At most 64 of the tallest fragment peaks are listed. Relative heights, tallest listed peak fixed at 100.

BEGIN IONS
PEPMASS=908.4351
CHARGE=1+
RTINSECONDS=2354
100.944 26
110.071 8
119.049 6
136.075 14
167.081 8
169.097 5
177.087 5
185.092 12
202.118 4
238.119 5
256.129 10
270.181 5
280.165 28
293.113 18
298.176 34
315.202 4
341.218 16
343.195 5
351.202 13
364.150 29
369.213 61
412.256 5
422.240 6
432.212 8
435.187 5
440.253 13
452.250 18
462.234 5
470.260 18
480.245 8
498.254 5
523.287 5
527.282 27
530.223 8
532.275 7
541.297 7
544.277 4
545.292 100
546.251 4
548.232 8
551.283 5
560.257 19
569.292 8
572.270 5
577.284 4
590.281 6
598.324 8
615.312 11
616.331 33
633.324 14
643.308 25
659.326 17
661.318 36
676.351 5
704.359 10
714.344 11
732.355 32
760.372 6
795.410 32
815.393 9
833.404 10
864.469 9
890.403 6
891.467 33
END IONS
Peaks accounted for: 177.087 [y(2)], 545.292 [y(6)], 616.331 [y(7)], 293.113 [b(2)], 364.150 [b(3)], 548.232 [b(5)], 661.318 [b(6)], 732.355 [b(7)], 833.404 [b(8)], 343.195 [y(4)-H2O], 527.282 [y(6)-H2O], 598.324 [y(7)-H2O], 530.223 [b(5)-H2O], 643.308 [b(6)-H2O], 714.344 [b(7)-H2O], 815.393 [b(8)-H2O], 633.324 [a(6)], 704.359 [a(7)], 167.081 [internal PS-H2O], 169.097 [internal AP], 185.092 [internal PS], 238.119 [internal APS-H2O], 256.129 [internal APS], 280.165 [internal PSL-H2O], 298.176 [internal PSL], 369.213 [internal APSL], 470.260 [internal PSLAT], 136.075 [imm Y]
Call: YEAPSLATG
Posterior probability: 0.99
PTMs: none
Elemental formula: C40H61N9O15
Theoretical neutral mass: 907.4287 Da
Cleavages seen: 6 of 8
Source protein: Proteasome subunit beta type-4 (PSMB4, P28070)
Taxon: Homo sapiens
Residues the ladder does not order: Y1-E2, P4-S5

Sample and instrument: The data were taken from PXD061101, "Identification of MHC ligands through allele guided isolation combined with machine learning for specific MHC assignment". Origin (species): Homo sapiens. W6/32 immunoprecipitation of MHC class I from CHAPS lysates, TFA elution, split onto C18 Sep-Pak with 5/20/35/50% ACN or sequential elution, C18 desalting; nanoLC (EASY-nLC 1200, C18-AQ, 44 min) on Orbitrap Exploris 480 / Q Exactive, DDA. Sample conditions: strain: LP-1; material: cell line MHC class I immunopeptides; extract: 20% acetonitrile C18 elution. No protease was added before measurement. Fragmentation | HCD.